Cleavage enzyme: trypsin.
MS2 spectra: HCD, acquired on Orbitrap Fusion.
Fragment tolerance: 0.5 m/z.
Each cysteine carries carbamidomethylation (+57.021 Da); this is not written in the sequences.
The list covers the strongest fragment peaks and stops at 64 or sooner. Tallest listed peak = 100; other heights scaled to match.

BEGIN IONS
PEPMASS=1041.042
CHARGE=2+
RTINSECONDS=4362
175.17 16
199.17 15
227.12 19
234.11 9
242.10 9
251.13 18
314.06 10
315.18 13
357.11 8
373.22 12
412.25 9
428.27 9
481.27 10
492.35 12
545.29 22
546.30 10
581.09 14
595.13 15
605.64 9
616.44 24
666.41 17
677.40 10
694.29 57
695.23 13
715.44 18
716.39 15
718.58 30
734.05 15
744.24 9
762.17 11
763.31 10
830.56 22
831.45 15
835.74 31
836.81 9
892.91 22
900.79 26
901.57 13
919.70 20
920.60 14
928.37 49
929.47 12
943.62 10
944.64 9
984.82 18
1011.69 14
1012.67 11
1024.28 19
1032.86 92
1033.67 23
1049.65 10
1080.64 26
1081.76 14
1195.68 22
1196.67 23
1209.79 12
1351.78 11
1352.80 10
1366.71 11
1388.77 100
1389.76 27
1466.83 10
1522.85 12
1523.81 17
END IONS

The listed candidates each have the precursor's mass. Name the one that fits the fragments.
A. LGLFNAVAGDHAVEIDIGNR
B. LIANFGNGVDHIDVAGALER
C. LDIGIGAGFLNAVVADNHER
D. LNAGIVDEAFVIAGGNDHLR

Option: B; peptide: LIANFGNGVDHIDVAGALER. b and y ions matched: 6 for A, 18 for B, 2 for C and 2 for D.

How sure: 0.99
Fragment annotation: 175.17 y1 | 545.29 y5 | 715.44 y7 | 830.56 y8 | 943.62 y9 | 1080.64 y10 | 1195.68 y11 | 1351.78 y13 | 1522.85 y15 | 762.17 y15^2 | 835.74 y16^2 | 928.37 y18^2 | 984.82 y19^2 | 227.12 b2 | 412.25 b4 | 1366.71 b13 | 199.17 a2 | 616.44 y6 or b6 | 546.30 y5 13C | 1081.76 y10 13C | 1352.80 y13 13C